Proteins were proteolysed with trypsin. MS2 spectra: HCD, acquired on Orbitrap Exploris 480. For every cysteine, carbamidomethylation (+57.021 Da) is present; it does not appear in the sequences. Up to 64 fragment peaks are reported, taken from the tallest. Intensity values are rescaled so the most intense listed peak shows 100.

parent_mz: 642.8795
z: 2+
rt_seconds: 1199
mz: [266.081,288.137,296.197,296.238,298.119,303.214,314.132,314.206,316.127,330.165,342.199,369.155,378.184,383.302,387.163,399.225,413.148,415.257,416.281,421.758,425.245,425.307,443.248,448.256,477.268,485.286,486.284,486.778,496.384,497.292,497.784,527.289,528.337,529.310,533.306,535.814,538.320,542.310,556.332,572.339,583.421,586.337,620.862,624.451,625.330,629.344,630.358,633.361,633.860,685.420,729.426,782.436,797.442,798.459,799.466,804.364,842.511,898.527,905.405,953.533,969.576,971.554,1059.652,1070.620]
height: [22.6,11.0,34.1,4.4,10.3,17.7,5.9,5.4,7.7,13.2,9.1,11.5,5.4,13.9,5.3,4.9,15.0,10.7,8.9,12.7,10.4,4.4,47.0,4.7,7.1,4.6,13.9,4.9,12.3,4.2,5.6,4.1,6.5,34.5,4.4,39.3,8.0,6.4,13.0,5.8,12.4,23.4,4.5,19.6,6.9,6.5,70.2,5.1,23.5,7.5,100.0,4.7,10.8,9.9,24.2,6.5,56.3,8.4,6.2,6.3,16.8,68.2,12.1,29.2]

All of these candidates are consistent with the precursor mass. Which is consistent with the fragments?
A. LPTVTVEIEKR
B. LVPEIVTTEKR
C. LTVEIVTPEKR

C, LTVEIVTPEKR.

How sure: almost certain
Marked peaks:
296.197	b3-H2O
303.214	y2
314.206	b3
330.165	int. TVE
415.257	a4
421.758	y7++
443.248	b4
486.284	y8++
528.337	a5
529.310	y4
535.814	y9++
538.320	b5-H2O
556.332	b5
586.337	y10++
630.358	y5
729.426	y6
842.511	y7
953.533	y8-H2O
971.554	y8
1070.620	y9